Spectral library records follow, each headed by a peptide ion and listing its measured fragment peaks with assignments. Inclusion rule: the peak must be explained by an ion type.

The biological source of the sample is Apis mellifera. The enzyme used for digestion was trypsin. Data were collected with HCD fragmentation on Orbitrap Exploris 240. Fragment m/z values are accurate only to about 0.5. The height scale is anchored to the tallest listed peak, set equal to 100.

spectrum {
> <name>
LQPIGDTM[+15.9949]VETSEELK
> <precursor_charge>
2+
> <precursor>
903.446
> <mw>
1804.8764
MZ	I(rel) (%)	annotation
147.17	51	y1
225.21	55	b2-NH3
242.19	100	b2
260.22	46	y2
339.21	25	b3
372.31	29	y3-NH3
452.33	29	b4
605.40	38	y5
706.45	39	y6
835.49	41	y7
934.55	31	y8
1354.74	52	y12
1355.67	40	y12 isotope
}
How sure: 99%

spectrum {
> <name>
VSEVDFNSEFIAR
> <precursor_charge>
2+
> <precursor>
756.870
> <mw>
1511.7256
MZ	I(rel) (%)	annotation
159.17	36	a2
169.22	59	b2-H2O
175.17	78	y1
187.21	53	b2
228.16	51	y2-H2O
298.24	97	b3-H2O
316.24	100	b3
722.47	35	y6
836.52	42	y7
983.59	54	y8
1098.58	82	y9
1099.57	50	y9 isotope
}
How sure: 99%

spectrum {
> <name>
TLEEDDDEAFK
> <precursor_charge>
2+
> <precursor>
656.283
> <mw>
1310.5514
MZ	I(rel) (%)	annotation
120.14	4	imm(F)
129.22	7	y1-H2O
147.23	10	y1
187.27	100	a2
215.25	22	b2
294.26	9	y2
316.19	3	a3
365.29	7	y3
476.28	3	y4-H2O
494.34	5	y4
609.36	3	y5
839.44	4	y7
1080.52	4	y9-NH3
1097.60	4	y9
}
How sure: 99%

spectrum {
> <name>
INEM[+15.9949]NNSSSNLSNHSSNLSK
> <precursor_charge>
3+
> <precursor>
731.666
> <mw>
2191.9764
MZ	I(rel) (%)	annotation
147.24	60	y1
200.19	28	a2
211.22	38	b2-NH3
228.20	100	b2
234.25	85	y2
340.19	29	b3-NH3
347.20	31	y3
357.23	51	b3
548.36	28	y5
635.44	70	y6
772.51	47	y7
845.45	29	y16^2
886.47	40	y8
887.52	27	y8 isotope
973.52	66	y9
974.54	48	y9 isotope
1086.58	34	y10
1287.80	37	y12
}
How sure: 99%

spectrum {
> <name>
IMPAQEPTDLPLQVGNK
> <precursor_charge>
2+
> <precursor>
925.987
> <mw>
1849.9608
MZ	I(rel) (%)	annotation
147.26	28	y1
217.20	44	a2
245.15	25	b2
261.24	20	y2
314.15	27	a3
318.21	38	y3
399.20	18	y4-H2O
417.27	44	y4
545.32	20	y5
739.38	15	a7
755.52	100	y7
756.52	27	y7 isotope
868.56	37	y8
1181.72	97	y11
1182.86	30	y11 isotope
1310.77	15	y12
}
How sure: 99%